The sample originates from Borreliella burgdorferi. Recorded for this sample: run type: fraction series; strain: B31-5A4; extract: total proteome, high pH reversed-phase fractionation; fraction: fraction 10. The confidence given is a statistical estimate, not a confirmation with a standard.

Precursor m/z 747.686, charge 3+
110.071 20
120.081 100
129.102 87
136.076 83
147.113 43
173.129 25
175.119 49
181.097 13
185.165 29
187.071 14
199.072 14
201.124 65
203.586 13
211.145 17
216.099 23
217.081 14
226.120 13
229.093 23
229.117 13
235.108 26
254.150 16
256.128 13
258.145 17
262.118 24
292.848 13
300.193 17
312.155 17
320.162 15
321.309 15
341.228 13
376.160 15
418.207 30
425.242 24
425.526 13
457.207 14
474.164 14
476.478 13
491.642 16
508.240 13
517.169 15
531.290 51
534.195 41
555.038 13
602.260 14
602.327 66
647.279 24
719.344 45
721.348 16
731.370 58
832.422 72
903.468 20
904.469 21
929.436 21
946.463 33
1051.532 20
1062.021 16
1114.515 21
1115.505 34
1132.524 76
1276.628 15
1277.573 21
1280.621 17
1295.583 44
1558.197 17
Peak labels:
- y(1), 175.119
- y(3), 418.207
- y(4), 531.290
- y(5), 602.327
- y(6), 731.370
- y(7), 832.422
- y(10), 1132.524
- b(5), 647.279
- b(8), 946.463
- b(11), 1295.583
- y(10)-18, 1114.515
- y(10)-17, 1115.505
- b(8)-17, 929.436
- b(11)-18, 1277.573
- int IS-28, 173.129
- int GE, 187.071
- int IS, 201.124
- int NT, 216.099
- int N[+0.9840]I, 229.117
- int FN, 262.118
- int SLV, 300.193
- int VYG, 320.162
- imm. F, 120.081
- imm. Y, 136.076
Suggested sequence: [+42.0106]-DFNN[+0.9840]ISLVYGENTEAIQDR (possible, 60%) or [+42.0106]-DFN[+0.9840]NISLVYGENTEAIQDR (possible, 40%)
Neutral mass: 2240.036 Da